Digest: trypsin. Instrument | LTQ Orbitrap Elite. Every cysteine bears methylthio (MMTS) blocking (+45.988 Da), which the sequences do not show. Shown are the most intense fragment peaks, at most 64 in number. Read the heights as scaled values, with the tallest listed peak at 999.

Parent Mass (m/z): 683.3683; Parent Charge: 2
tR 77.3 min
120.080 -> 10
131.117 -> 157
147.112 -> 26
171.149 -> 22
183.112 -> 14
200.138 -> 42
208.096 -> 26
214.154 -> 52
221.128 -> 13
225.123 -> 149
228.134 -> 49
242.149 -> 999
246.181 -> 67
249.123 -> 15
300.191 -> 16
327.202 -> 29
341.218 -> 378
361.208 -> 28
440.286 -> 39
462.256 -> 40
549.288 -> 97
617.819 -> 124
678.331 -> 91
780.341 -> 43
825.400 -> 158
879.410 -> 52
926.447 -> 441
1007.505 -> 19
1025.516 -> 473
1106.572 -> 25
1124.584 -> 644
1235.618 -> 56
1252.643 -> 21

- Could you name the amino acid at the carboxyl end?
  Lysine, symbol K.

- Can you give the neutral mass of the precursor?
  Taking the proton mass 1.00728 off the m/z and then multiplying by 2 gives 1364.722 Da.

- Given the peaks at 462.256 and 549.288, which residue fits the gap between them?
  It works out to 87.032, which fits serine (S) (residue mass 87.032).

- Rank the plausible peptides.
  IQVVTFESTDVK (0.99)

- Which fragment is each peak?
  120.080: Imm-F | 147.112: y1 | 200.138: int QV-CO | 214.154: a2 | 221.128: int TF-CO | 225.123: b2-NH3 | 228.134: int QV | 242.149: b2 | 246.181: y2 | 249.123: int TF | 300.191: int VVT | 327.202: int QVV | 341.218: b3 | 361.208: y3 | 440.286: b4 | 462.256: y4 | 549.288: y5 | 617.819: y11-H2O 2+ | 678.331: y6 | 825.400: y7 | 926.447: y8 | 1007.505: y9-H2O | 1025.516: y9 | 1106.572: y10-H2O | 1124.584: y10 | 1235.618: y11-NH3 | 1252.643: y11

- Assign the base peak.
  The annotation at m/z 242.149 is b2, which stands for the first 2 residues (IQ), charge 1+.

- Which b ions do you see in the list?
  b2, b3 and b4.

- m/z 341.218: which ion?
  m/z 341.218 is due to b3, that is, the first 3 residues (IQV), charge 1+.